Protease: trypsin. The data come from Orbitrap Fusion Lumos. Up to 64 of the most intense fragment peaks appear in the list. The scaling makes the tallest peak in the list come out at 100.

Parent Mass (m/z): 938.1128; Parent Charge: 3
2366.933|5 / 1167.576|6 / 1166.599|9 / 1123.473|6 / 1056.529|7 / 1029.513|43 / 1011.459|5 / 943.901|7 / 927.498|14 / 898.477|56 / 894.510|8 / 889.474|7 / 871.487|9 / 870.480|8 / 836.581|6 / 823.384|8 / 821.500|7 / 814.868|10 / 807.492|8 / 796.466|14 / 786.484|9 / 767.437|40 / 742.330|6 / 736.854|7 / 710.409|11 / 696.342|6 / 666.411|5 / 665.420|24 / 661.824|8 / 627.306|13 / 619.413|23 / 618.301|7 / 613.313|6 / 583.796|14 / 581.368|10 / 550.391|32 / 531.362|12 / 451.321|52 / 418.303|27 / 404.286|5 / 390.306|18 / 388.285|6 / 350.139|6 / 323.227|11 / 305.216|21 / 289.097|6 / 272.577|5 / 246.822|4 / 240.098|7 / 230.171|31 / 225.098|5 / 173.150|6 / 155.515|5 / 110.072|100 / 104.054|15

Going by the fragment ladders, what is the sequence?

Precursor m/z 938.1128, charge 3+, neutral mass 2811.317 Da.

y fragments, read from the C-terminus, starting with one water and one proton (19.018):
y1 451.321: +432.303 = K(+304.21)
y2 550.391: +99.070 = V
y3 665.420: +115.029 = D
y4 796.466: +131.046 = M
y5 927.498: +131.032 = M
y6 1056.529: +129.031 = E
How far from the last y ion to MH+? 1755.79 = a stretch of undetermined residues

b ions: N-terminus first, starting mass one proton (1.007):
b1 418.303: +417.296 = L/I with the terminal +304.21
b2 581.368: +163.065 = Y
b3 710.409: +129.041 = E
b4 767.437: +57.028 = G
b5 898.477: +131.040 = M
b6 1029.513: +131.036 = M

The complement of y 1056.529 lies 727.29 from b 1029.513: a stretch of undetermined residues

Sequence with mass gaps: (tmtpro)-LYEGMM[727.29]EMMDVK(tmtpro). L is written for L/I.

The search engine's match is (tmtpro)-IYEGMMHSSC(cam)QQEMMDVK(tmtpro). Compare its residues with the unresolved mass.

727.29: HSSC(cam)QQ, 727.271 by calculation
Peptide mass: 2811.302 Da (calculated).

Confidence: 0.99
Assigned peaks: {"451.32": "y1", "550.39": "y2", "665.42": "y3", "796.47": "y4", "927.50": "y5", "1056.53": "y6", "736.85": "y9²⁺", "418.30": "b1", "581.37": "b2", "710.41": "b3", "767.44": "b4", "898.48": "b5", "1029.51": "b6", "583.80": "b7²⁺", "627.31": "b8²⁺", "814.87": "b11²⁺", "1166.60": "y7-H2O", "1167.58": "y7-NH3", "618.30": "b8-H2O²⁺", "661.82": "b9-H2O²⁺", "1123.47": "b16-NH3²⁺", "390.31": "a1", "870.48": "a5", "225.10": "HS internal", "289.10": "C(cam)Q internal", "350.14": "YEG internal", "104.05": "M immonium", "110.07": "H immonium", "305.22": "cleaved tag"}